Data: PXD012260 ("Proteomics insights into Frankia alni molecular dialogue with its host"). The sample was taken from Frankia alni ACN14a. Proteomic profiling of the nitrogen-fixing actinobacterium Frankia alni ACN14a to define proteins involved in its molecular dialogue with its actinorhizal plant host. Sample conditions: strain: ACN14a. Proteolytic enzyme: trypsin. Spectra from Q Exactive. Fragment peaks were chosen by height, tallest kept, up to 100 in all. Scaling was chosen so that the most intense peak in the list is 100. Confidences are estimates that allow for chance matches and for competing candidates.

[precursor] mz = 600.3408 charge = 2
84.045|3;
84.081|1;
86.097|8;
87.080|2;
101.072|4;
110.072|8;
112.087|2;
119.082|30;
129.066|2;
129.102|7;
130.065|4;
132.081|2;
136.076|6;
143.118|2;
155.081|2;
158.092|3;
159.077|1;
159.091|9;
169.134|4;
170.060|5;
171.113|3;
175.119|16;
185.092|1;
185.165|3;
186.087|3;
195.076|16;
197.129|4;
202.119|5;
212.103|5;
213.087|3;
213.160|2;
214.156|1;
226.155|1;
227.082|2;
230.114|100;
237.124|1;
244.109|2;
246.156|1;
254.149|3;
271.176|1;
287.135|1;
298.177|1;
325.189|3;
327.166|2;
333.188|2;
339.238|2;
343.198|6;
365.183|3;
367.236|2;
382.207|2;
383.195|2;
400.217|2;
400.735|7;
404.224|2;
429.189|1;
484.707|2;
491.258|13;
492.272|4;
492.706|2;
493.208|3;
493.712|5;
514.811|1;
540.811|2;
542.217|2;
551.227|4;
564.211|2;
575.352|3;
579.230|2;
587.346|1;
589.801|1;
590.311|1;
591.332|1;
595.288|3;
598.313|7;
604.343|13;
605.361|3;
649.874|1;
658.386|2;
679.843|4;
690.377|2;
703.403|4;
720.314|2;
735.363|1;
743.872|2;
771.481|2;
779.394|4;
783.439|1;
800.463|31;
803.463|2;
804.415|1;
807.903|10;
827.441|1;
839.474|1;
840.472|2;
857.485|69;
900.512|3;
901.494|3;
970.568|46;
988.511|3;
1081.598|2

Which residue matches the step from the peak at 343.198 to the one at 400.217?
Observed 57.019, residue mass 57.021, matched to glycine (G).

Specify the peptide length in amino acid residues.
Residue count: 12.

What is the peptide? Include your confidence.
TQIGPVISASAR 99%

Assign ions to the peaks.
b2 (230.114), y9 (857.485), y10 (970.568), y8 (800.463), y1 (175.119), y5 (491.258), y6 (604.343), L/I immonium (86.097), y8²⁺ (400.735), b3 (343.198), b2-H2O (212.103), a2 (202.119), Q immonium (101.072), internal PV-CO (169.134), internal PV (197.129), y1-NH3 (158.092), b2-NH3 (213.087), internal VI-CO (185.165), Q-NH3 immonium (84.045), internal GPV (254.149), internal IG (171.113), b3-H2O (325.189), y4 (404.224), b4 (400.217), internal IG-CO (143.118), R-NH3 immonium (112.087), internal IGPV (367.236), internal GP (155.081), y11-H2O²⁺ (540.811), internal VI (213.160), b4-NH3 (383.195), y11-NH3 (1081.598), y3 (333.188), b4-H2O (382.207), y9-H2O (839.474), p-H2O²⁺ (591.332), y2 (246.156), internal SA (159.077), y8-NH3 (783.439)